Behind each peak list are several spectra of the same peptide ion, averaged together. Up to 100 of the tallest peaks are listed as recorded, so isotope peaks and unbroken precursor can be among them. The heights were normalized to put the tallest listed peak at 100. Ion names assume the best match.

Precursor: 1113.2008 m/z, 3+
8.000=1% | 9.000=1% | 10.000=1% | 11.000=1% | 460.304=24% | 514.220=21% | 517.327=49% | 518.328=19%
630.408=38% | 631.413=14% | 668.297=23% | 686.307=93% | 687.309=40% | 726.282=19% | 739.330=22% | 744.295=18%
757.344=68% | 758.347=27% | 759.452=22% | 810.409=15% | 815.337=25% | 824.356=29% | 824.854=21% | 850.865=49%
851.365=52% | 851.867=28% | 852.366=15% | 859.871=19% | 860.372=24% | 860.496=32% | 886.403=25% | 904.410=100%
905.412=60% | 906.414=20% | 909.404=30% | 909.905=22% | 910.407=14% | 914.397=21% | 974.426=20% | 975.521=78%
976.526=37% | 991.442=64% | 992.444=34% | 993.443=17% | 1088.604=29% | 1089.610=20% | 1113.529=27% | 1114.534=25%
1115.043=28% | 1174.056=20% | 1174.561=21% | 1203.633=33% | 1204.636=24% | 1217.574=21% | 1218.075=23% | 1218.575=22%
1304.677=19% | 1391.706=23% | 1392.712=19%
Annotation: 460.304 y4 | 517.327 y5 | 630.408 y6 | 759.452 y7 | 860.496 y8 | 975.521 y9 | 1088.604 y10 | 1203.633 y11 | 1304.677 y12 | 1391.706 y13 | 810.409 y15^2 | 1174.056 y22^2 | 1217.574 y23^2 | 686.307 b7 | 757.344 b8 | 904.410 b9 | 991.442 b10 | 668.297 b7-H2O | 739.330 b8-H2O | 886.403 b9-H2O | 514.220 internal PMEGV | 518.328 y5+i | 631.413 y6+i | 687.309 b7+i | 758.347 b8+i | 905.412 b9+i | 906.414 b9+2i | 976.526 y9+i | 992.444 b10+i | 993.443 b10+2i | 1089.610 y10+i | 1174.561 y22^2+i | 1204.636 y11+i | 1218.075 y23^2+i | 1218.575 y23^2+2i | 1392.712 y13+i
Match: TAPMEGVAFSPDDLDTAVESTDIDTEIGSLIK (confidence 0.90)
PTMs: none; Elemental formula: C143H229N33O56S; Calculated monoisotopic mass: 3336.5807 Da; Explained intensity: 71%; Order taken from the database: T1-V7, P11-A17, V18-E19, S29-K32

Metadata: The sample under study is from Zea mays. Ion dissociation was performed by CID.